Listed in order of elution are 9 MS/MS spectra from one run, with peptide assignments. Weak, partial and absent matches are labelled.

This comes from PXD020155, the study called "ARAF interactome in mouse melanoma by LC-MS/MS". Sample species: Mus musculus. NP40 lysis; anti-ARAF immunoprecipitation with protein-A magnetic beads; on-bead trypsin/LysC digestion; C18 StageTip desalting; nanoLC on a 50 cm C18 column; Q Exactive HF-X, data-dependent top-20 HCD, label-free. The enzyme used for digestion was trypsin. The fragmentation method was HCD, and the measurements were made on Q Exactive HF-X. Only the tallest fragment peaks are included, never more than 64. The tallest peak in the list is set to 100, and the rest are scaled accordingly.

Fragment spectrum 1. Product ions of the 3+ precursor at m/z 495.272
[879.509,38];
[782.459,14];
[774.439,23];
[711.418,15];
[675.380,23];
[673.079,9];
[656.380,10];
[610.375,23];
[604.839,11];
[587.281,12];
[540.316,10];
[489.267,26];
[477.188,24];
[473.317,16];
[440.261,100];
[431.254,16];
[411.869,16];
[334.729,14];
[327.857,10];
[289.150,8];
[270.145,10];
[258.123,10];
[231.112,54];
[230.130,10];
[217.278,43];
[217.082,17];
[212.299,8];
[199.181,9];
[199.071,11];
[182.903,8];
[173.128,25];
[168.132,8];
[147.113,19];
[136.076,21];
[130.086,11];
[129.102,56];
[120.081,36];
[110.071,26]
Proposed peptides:
* QFESLPATHIRGK (0.99)
Matched intensity: 60% | Protein's organism: Mus musculus
Fragment annotation:
440.261 y8 2+
129.102 y1-H2O
879.509 y8
120.081 immonium F
489.267 p-H2O 3+
110.071 immonium H
610.375 y5
147.113 y1
217.082 int(ES)
431.254 y8-H2O 2+
473.317 y4
711.418 y6
782.459 y7
587.281 b5-H2O
199.071 int(ES-H2O)
604.839 y11 2+
130.086 y1-NH3
540.316 y10 2+
270.145 int(PAT)
258.123 b2-H2O

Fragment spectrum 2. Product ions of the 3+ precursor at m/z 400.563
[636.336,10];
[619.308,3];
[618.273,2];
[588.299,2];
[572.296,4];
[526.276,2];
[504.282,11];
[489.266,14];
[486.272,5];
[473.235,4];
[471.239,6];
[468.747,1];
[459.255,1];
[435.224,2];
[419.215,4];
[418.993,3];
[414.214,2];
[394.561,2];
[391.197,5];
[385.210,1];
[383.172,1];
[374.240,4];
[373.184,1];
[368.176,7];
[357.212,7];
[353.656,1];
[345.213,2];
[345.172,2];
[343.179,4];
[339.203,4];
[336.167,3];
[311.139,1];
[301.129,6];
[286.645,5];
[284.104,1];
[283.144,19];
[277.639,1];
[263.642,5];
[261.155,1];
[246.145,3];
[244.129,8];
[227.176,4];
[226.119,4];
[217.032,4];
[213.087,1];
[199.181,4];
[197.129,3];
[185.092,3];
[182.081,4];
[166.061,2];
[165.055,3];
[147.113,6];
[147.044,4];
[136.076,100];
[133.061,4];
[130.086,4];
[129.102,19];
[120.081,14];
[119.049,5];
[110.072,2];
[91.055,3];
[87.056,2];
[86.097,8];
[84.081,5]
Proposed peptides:
* QLNLRDDVVK (0.60)
Fragment annotation:
129.102 y1-H2O
86.097 immonium L/I
147.113 y1
84.081 immonium K-NH3
419.215 b7-H2O 2+
130.086 y1-NH3
394.561 p-H2O 3+
87.056 immonium N
468.747 b8-H2O 2+

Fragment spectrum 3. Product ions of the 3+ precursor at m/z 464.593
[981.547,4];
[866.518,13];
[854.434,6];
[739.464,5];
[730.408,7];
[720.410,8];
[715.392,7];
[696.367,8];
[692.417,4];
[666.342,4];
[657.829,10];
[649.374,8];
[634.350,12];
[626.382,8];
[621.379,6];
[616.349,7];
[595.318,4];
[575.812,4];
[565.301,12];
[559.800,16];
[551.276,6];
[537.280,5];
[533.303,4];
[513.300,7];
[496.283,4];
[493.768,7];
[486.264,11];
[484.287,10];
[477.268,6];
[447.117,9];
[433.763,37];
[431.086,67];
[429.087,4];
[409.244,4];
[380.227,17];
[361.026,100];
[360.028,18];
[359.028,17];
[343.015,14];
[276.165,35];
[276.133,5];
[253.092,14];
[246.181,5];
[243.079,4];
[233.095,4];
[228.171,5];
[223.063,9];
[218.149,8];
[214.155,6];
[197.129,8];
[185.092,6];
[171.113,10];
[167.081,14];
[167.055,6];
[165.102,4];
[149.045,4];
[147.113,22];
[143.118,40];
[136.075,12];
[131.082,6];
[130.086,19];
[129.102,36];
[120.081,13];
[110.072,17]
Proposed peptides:
* QIFQQLTERTK (0.90)
Matched intensity: 17% | Protein's organism: Mus musculus
Fragment annotation:
129.102 y1-H2O
147.113 y1
130.086 y1-NH3
120.081 immonium F
634.350 y5
730.408 y6-NH3
616.349 y5-H2O
493.768 y8-NH3 2+
214.155 a2
575.812 y9 2+
533.303 y4

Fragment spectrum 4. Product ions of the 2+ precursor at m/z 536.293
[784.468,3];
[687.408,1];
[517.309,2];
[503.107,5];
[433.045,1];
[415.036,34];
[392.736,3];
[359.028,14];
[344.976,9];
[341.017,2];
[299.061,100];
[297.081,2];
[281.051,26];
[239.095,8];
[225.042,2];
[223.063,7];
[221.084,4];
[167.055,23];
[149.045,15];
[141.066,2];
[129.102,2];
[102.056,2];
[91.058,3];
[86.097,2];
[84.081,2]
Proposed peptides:
* GTEPGLALSAR (0.90)
Matched intensity: 6% | Protein's organism: Mus musculus
Fragment annotation:
784.468 y8
392.736 y8 2+
86.097 immonium L/I
141.066 b2-H2O
517.309 y5
102.056 immonium E
687.408 y7

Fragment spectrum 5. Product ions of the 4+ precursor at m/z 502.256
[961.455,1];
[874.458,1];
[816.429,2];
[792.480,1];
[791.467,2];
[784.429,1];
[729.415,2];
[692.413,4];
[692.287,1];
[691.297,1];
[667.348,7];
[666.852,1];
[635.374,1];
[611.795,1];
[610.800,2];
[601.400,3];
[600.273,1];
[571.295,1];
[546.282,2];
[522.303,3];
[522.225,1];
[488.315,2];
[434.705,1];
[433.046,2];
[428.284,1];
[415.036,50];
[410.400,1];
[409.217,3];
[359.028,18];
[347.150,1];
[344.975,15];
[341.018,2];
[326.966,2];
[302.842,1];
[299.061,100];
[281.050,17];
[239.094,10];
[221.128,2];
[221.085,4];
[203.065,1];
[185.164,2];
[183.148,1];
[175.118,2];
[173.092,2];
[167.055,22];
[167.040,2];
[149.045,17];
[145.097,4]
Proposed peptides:
* ATSDADLKEHM[Oxidation]VGIIFSR (0.90)
Matched intensity: 7% | Protein's organism: Mus musculus
Fragment annotation:
145.097 a2
692.413 y6
522.303 y4
409.217 y3
175.118 y1
173.092 b2
791.467 y7
816.429 y14 2+
784.429 y14-CH4SO 2+
666.852 y11 2+

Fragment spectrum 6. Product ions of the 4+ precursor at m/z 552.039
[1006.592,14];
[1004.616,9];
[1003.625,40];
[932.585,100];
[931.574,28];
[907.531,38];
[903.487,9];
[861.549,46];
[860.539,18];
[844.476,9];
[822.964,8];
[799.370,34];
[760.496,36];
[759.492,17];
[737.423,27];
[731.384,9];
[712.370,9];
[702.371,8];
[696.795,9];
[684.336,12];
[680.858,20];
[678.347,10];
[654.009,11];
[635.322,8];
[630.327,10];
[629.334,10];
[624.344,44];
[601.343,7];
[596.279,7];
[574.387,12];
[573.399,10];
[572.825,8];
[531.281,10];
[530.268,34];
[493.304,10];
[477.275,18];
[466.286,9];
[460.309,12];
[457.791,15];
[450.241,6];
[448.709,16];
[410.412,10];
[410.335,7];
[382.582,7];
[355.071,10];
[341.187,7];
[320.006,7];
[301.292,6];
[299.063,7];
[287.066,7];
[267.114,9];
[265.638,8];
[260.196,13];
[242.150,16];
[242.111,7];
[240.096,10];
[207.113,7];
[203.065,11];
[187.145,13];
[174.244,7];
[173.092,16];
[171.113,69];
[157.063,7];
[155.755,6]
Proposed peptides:
* ATSDADLKEHMVGIIFSRSK (0.90)
Matched intensity: 19% | Protein's organism: Mus musculus
Fragment annotation:
624.344 y5
907.531 y8
737.423 y6
477.275 y4
173.092 b2
1006.592 y9
678.347 y18 3+
629.334 y11-NH3 2+
702.371 y12 2+
822.964 y14 2+
242.111 b3-H2O
Likely co-fragmented peptide: VAATSVITIVK (2+, m/z 551.35): b2 171.113, b3 242.150, y4 460.309, y7 759.492, y8 860.539, y9 931.574

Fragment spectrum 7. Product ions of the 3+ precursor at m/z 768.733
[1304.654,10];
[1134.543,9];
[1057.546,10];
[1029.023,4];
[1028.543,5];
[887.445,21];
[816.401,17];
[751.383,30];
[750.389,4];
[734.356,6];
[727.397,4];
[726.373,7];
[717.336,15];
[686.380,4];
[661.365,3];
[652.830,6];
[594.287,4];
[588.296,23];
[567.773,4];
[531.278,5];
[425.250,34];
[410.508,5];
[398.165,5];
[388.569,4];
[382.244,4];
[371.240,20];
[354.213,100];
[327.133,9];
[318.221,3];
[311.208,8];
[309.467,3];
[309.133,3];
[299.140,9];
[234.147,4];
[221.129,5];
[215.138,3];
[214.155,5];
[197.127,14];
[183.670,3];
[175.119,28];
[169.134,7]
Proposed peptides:
* FTVETRGAGTGGLGLAVEGPSEAK (0.90)
Matched intensity: 28% | Protein's organism: Mus musculus
Fragment annotation:
588.296 y6
887.445 y9
816.401 y8
717.336 y7
1304.654 b14
1057.546 y11
1134.543 b12
652.830 b14 2+
531.278 y5
1028.543 y22 2+
221.129 a2
567.773 b12 2+

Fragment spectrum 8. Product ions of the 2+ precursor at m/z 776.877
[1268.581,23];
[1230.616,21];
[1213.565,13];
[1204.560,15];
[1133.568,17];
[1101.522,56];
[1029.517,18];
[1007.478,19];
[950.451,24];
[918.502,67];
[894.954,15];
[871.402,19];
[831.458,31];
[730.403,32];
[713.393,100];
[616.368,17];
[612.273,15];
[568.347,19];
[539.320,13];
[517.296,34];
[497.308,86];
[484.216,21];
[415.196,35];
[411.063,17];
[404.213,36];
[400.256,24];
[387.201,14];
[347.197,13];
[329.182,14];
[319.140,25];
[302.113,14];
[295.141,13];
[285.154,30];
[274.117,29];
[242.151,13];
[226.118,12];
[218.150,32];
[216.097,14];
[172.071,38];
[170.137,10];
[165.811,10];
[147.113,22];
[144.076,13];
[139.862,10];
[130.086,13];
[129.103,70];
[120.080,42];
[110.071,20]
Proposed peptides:
* NGLNFM[Oxidation]YEAPPGVK (0.99)
Matched intensity: 32% | Protein's organism: Mus musculus
Fragment annotation:
497.308 y5
129.103 y1-H2O
120.080 immonium F
172.071 b2
285.154 b3
400.256 y4
1268.581 y11
147.113 y1
568.347 y6
1007.478 y9
130.086 y1-NH3
144.076 a2

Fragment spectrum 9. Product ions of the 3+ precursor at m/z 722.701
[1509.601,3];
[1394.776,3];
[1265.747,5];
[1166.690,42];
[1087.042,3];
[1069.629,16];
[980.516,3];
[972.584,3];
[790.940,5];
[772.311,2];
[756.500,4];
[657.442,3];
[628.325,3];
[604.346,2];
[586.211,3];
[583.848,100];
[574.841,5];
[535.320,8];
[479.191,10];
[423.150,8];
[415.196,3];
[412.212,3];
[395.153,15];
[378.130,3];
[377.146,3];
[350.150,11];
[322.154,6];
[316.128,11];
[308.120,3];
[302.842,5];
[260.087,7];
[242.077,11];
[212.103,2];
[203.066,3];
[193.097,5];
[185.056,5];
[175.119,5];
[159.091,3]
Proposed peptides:
* DSGYYWEVPPSEVQLLKR (0.99)
Matched intensity: 89% | Protein's organism: Mus musculus
Fragment annotation:
583.848 y10 2+
1166.690 y10
1069.629 y9
395.153 a4
242.077 b3-H2O
316.128 int(WE)
350.150 int(YW)
479.191 int(YWE)
535.320 y9 2+
423.150 b4
260.087 b3
322.154 int(YW-CO)
574.841 y10-H2O 2+
185.056 b2-H2O
175.119 y1
1265.747 y11
790.940 y13 2+
756.500 y6
657.442 y5
1394.776 y12
972.584 y8
415.196 int(WEV)
308.120 int(SGY)
586.211 b5
159.091 immonium W
203.066 b2